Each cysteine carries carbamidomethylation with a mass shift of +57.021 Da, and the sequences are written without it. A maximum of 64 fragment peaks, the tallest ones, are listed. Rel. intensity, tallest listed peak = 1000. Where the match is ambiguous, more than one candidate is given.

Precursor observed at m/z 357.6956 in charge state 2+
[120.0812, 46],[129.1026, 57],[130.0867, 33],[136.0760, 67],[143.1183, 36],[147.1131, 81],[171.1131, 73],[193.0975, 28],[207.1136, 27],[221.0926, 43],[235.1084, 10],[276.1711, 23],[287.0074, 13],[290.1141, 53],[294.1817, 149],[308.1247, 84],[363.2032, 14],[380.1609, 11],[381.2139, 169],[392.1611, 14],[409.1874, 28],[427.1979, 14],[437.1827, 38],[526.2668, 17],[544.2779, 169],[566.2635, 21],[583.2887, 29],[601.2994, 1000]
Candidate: IGYSFK
P(correct): 99%
Also possible: none
Elemental formula: C35H51N7O9; Theoretical neutral mass: 713.3748 Da; Intensity explained: 94%; Cleavages seen: 5 of 5; Source protein: U3 small nucleolar RNA-associated protein 6 homolog (UTP6, Q9NYH9); Residues: 75-80; Species: Homo sapiens; Precursor neutral mass: 713.377 Da
What each peak is: y5 601.2994 | y4 544.2779 | y3 381.2139 | y2 294.1817 | GYS internal 308.1247 | y1 147.1131 | b2 171.1131 | imm(Y) 136.0760 | y1-18 129.1026 | GYS-18 internal 290.1141 | imm(F) 120.0812 | GY internal 221.0926 | a2 143.1183 | y1-17 130.0867 | y5-18 583.2887 | GY-28 internal 193.0975 | SF-28 internal 207.1136 | y2-18 276.1711 | y4-18 526.2668 | y3-18 363.2032 | SF internal 235.1084

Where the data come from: The sample material stems from Homo sapiens. The protein sample was treated with trypsin for digestion. The fragments were produced by HCD.